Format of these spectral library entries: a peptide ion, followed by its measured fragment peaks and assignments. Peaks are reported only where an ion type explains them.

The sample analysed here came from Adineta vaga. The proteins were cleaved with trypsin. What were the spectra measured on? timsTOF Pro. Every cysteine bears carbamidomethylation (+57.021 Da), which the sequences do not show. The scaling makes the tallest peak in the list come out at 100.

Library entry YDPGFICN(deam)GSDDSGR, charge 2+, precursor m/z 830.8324
302.150 3 y3-NH3
319.173 4 y3
552.246 12 a5
580.242 20 b5
636.250 4 y6
690.294 8 internal PGFICN(deam)
691.787 100 y13(2+)
693.323 20 b6
749.305 4 y14(2+)
808.301 17 y8
968.342 17 y9
1081.422 11 y10
Certainty: 95%

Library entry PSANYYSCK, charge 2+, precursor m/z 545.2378
238.118 8 b3-H2O
289.135 7 y2-H2O
307.144 20 y2
370.173 12 b4
376.159 6 y3-H2O
394.177 44 y3
505.242 13 a5
512.212 5 internal ANYY
516.211 5 b5-NH3
533.234 23 b5
536.729 17 precursor-NH3(2+)
539.229 7 y4-H2O
557.240 59 y4
668.306 7 a6
696.293 13 b6
720.305 42 y5
817.327 6 y6-NH3
834.343 33 y6
905.379 65 y7
974.403 11 y8-H2O
992.412 100 y8
Certainty: 99%

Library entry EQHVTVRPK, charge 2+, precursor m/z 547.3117
240.100 3 b2-H2O
244.168 7 y2
256.180 3 internal VR
377.157 25 b3-H2O
395.170 29 b3
400.267 4 y3
410.245 4 y7-NH3(2+)
418.762 22 y7(2+)
456.297 6 internal VTVR
473.784 6 y8-H2O(2+)
474.259 10 b8(2+)
474.280 11 y8-NH3(2+)
476.225 9 b4-H2O
482.317 4 y4-NH3
482.794 6 y8(2+)
494.235 7 b4
499.338 13 y4
538.307 37 precursor-H2O(2+)
538.807 39 precursor-NH3(2+)
577.278 4 b5-H2O
583.365 5 y5-NH3
600.384 100 y5
699.451 78 y6
836.510 45 y7
850.460 4 b7
Certainty: 99%